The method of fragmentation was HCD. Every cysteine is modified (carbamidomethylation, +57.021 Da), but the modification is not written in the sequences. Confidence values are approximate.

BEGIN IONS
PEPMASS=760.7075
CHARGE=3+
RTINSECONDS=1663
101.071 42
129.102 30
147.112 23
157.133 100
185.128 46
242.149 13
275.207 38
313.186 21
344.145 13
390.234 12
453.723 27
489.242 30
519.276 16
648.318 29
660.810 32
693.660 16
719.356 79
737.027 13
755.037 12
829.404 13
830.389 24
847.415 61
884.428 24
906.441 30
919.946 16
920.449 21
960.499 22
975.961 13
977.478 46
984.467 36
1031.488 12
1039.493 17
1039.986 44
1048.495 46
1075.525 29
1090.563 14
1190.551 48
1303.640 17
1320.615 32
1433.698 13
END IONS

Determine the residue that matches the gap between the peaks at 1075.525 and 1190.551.
The observed gap, 115.026, agrees with the residue mass of aspartate (D), 115.027.

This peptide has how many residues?
Its length is 20 residues.

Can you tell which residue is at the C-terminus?
Residue: valine (V).

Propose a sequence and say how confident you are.
ALQEAHQQALDDLQ[Deamidated]VEEDKV - high

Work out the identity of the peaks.
101.071 immonium Q; 157.133 a2; 185.128 b2; 242.149 int LQ; 313.186 b3; 344.145 int LDD; 453.723 b8++; 489.242 b9++; 660.810 b12++; 737.027 y19+++; 755.037 parent-NH3+++; 829.404 y7-H2O; 830.389 y7-NH3; 847.415 y7; 884.428 y15++; 906.441 b8; 919.946 y16++; 920.449 y16++ M+1; 960.499 y8; 975.961 y17-NH3++; 977.478 b9; 984.467 y17++; 1039.493 y18-H2O++; 1039.986 y18-NH3++; 1048.495 y18++; 1075.525 y9; 1090.563 b10; 1190.551 y10; 1303.640 y11; 1320.615 b12; 1433.698 b13